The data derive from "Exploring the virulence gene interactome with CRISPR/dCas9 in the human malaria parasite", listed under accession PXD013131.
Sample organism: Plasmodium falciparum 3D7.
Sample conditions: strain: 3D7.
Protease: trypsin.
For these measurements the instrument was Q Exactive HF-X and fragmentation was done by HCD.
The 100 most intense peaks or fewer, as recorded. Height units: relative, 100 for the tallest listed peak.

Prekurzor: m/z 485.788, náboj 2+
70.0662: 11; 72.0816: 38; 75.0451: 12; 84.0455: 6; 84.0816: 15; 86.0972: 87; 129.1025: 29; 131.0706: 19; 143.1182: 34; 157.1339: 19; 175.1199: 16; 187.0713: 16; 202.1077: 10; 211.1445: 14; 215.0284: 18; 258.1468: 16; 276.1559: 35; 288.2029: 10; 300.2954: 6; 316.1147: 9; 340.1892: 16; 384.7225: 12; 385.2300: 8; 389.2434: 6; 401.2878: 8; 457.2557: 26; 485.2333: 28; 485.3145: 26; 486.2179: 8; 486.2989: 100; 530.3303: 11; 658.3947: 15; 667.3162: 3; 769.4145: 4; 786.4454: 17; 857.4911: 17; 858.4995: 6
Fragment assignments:
| m/z | ion |
|---|---|
| 175.1199 | y1 |
| 288.2029 | y2 |
| 401.2878 | y3 |
| 530.3303 | y4 |
| 658.3947 | y5 |
| 786.4454 | y6 |
| 857.4911 | y7 |
| 769.4145 | y6-NH3 |
| 384.7225 | y6-H2O++ |
| 157.1339 | a2 |
| 84.0455 | immonium E-H2O |
| 86.0972 | immonium L/I |
| 858.4995 | y7 13C |
Possible identities:
  IAQQELLR [99%]
Modified residues: none; Precursor neutral mass: 969.561 Da; Residues the ladder does not order: none